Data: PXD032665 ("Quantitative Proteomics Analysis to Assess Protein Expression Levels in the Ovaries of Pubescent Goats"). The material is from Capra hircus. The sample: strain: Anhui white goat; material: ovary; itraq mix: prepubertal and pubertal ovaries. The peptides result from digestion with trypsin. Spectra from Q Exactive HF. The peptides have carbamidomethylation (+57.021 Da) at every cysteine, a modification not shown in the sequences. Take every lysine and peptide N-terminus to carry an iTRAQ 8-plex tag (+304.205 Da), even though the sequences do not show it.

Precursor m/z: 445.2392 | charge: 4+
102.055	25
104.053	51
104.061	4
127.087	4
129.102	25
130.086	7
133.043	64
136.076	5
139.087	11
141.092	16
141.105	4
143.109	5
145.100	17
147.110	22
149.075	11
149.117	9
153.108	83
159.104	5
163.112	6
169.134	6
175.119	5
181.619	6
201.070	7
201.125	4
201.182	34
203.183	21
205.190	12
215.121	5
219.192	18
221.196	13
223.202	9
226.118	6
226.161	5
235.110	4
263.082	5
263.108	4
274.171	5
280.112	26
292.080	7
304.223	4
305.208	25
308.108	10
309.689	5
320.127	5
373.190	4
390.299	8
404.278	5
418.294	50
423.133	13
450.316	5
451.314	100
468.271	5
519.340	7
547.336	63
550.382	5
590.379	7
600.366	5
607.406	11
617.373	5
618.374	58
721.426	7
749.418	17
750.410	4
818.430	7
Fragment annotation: 102.055 immonium E; 104.053 immonium M; 133.043 immonium C(cam); 226.161 y(1)^2+; 305.208 intact tag; 390.299 a(1); 418.294 b(1); 423.133 internal CFD; 451.314 y(1); 519.340 a(2); 547.336 b(2); 550.382 y(2); 590.379 a(3); 600.366 b(3)-18; 607.406 y(3); 618.374 b(3); 749.418 b(4)
ID: LEAMCFDGVK - secure
PTMs: only the fixed ones | Theoretical neutral mass: 1776.9364 Da | Bond coverage: 7 of 9 | Residues the ladder does not order: C5-D7